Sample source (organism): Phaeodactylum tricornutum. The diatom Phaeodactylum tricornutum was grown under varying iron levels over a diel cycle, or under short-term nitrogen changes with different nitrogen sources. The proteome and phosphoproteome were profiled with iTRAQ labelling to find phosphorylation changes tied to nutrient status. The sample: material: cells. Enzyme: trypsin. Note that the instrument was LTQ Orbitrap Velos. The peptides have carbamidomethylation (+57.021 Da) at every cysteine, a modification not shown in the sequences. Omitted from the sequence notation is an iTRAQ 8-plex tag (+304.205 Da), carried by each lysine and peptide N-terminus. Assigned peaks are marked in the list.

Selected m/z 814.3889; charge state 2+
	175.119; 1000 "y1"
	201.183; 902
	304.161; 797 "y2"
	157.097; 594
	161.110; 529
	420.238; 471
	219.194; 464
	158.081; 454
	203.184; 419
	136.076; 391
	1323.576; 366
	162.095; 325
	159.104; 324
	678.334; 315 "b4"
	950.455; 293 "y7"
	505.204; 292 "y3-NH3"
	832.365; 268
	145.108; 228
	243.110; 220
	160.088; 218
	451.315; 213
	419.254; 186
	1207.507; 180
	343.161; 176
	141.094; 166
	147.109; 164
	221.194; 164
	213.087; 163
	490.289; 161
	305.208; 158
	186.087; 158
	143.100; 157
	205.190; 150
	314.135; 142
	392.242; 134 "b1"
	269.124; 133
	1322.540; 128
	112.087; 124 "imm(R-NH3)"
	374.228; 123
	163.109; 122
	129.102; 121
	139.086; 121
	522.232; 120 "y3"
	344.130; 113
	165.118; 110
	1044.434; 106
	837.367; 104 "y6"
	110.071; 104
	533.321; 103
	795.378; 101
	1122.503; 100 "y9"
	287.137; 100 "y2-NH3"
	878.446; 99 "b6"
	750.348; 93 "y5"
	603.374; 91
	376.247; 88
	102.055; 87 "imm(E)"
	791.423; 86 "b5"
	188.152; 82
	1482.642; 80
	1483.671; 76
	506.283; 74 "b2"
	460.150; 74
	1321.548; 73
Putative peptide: SNGDISVEW(diox)ER, probability 90%
Chemical formula: C61[13C]7H106N19[15N]O26
Calculated mass: 1626.7792 Da
Mass error: -9.8 ppm
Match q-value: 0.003
From protein: Uncharacterized protein (PHATRDRAFT_49286, B7GA37)
Observed mass: 1626.763 Da